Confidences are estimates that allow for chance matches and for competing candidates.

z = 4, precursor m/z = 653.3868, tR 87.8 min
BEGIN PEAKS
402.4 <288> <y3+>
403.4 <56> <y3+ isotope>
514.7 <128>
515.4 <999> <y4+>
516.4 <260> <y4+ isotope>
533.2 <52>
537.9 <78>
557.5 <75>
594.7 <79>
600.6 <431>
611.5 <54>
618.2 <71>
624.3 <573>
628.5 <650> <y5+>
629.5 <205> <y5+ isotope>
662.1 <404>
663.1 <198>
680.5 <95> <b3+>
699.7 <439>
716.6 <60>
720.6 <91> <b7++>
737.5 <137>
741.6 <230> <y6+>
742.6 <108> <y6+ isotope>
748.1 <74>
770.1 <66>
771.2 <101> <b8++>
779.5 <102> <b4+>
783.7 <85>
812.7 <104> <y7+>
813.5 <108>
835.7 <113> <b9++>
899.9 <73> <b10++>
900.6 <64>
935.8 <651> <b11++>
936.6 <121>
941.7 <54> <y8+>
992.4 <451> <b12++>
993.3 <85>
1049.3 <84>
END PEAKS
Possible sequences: {"(itraq8)-DIFVLK(itraq8)DTEEALLINLR": "99%"}
Modifications: an iTRAQ 8-plex tag on the N-terminus and an iTRAQ 8-plex tag on K6
Molecular formula: C105[13C]14H200N28[15N]2O34
Calculated mass: 2609.5254 Da
Mass error: -2.8 ppm
Intensity explained: 57%
Neutral mass: 2609.518 Da

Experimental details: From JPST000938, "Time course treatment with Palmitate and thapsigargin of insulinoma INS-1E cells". The sample originates from Rattus rattus. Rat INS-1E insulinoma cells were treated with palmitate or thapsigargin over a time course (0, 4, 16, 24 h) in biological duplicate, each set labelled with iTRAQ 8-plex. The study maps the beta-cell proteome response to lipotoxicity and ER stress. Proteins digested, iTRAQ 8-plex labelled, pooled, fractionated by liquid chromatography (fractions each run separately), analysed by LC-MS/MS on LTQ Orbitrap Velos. Recorded for this sample: material: INS-1E insulinoma cells; strain: INS-1E. The proteins had been digested by trypsin. Note that the data were acquired on LTQ Orbitrap Velos with CID fragmentation. Fragments were measured at unit resolution, so match them within 0.5 m/z.